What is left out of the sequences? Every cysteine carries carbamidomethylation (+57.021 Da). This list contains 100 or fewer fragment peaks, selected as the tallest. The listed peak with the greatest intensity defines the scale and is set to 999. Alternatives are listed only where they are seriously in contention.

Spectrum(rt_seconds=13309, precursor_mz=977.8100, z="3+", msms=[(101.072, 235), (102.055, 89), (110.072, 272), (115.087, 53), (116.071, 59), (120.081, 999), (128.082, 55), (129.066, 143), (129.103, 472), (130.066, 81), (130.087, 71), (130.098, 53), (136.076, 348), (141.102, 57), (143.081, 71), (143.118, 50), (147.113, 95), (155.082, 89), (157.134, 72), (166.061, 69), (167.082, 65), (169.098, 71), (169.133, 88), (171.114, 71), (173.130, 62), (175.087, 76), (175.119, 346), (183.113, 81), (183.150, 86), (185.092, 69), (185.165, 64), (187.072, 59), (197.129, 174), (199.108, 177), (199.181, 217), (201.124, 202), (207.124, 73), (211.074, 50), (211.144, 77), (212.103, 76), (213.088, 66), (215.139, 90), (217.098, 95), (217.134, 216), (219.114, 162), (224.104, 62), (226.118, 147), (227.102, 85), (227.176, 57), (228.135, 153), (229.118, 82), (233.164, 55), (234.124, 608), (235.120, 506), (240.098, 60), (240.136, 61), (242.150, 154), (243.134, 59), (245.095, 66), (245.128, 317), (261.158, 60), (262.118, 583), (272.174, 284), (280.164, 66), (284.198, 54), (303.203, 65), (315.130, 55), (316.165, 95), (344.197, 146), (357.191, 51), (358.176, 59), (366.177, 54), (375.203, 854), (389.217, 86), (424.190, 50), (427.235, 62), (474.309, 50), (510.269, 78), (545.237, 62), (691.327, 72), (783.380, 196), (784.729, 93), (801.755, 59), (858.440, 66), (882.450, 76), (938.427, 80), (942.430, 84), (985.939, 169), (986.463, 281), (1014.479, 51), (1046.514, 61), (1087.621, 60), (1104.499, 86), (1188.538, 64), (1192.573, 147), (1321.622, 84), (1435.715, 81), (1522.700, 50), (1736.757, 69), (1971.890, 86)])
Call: NFLIEPFVPHSQAEEFYVCIYATR at M+1, probability 0.60; alternatively NFLIEPFVPHSQ[+0.9840]AEEFYVCIYATR, probability 0.30
The 1 Da shift has two readings: isotope or deamidation.
Protein match: ATP-citrate synthase (ACLY, P53396); Taxon: Homo sapiens
Matched peaks, assuming the first: 101.072 (immonium Q), 102.055 (immonium E), 110.072 (immonium H), 120.081 (immonium F), 136.076 (immonium Y), 175.119 (y1), 234.124 (a2), 245.095 (b2-NH3), 262.118 (b2), 344.197 (PFV internal), 357.191 (b3-H2O), 358.176 (b3-NH3), 375.203 (b3), 424.190 (HSQA internal), 510.269 (y4), 783.380 (y6), 882.450 (y7), 1192.573 (y9), 1321.622 (y10)

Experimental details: Organism: Homo sapiens. Enzyme: trypsin. Fragment ions were generated by HCD.